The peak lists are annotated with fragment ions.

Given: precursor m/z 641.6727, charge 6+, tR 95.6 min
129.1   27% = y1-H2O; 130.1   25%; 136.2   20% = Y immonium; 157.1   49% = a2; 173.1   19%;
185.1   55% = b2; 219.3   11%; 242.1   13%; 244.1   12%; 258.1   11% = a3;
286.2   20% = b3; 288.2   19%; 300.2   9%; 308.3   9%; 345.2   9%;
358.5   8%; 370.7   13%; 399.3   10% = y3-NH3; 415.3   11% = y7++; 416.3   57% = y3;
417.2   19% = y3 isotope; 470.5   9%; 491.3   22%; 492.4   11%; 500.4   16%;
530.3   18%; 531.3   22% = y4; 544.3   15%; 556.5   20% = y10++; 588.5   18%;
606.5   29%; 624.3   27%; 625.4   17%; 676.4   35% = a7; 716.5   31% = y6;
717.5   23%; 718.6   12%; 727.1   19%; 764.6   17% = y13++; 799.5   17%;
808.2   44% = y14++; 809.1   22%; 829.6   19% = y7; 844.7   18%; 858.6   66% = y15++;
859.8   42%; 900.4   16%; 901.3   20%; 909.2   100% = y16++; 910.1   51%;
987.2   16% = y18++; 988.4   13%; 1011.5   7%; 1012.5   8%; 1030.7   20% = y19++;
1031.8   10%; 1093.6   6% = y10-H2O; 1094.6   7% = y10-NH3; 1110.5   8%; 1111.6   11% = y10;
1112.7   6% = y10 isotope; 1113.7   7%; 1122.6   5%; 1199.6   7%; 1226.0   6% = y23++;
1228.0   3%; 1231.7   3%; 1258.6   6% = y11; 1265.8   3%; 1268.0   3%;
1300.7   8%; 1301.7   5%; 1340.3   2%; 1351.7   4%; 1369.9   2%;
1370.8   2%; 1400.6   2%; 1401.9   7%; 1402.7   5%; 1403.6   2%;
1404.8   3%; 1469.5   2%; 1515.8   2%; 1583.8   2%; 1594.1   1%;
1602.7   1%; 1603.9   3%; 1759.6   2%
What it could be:
* LATPTYGDLNHLVSATMSGVTTSLRFPGQLNADLRK (prob. 0.90)
PTMs: none | Elemental formula: C168H274N48O53S | Theoretical neutral mass: 3843.9942 Da | Precursor error: -0.4 ppm | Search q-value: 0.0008 | Species: Mus musculus | Order not fixed by the main ion series: L1-A2, P4-V13, S14-M17, G19-V20, L24-R25, P27-Q29, N31-A32, L34-K36

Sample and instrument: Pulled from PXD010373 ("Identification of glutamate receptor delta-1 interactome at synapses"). The biological material was derived from Mus musculus. Conditions of this sample: strain: Swiss; material: brain synaptic membrane fraction; time: postnatal day 15; extract: immunoprecipitation, on-bead tryptic digest. Cleavage enzyme: trypsin. Fragment spectra were generated by HCD and measured on Orbitrap Fusion Lumos. Expect fragment mass errors of up to 0.5 m/z.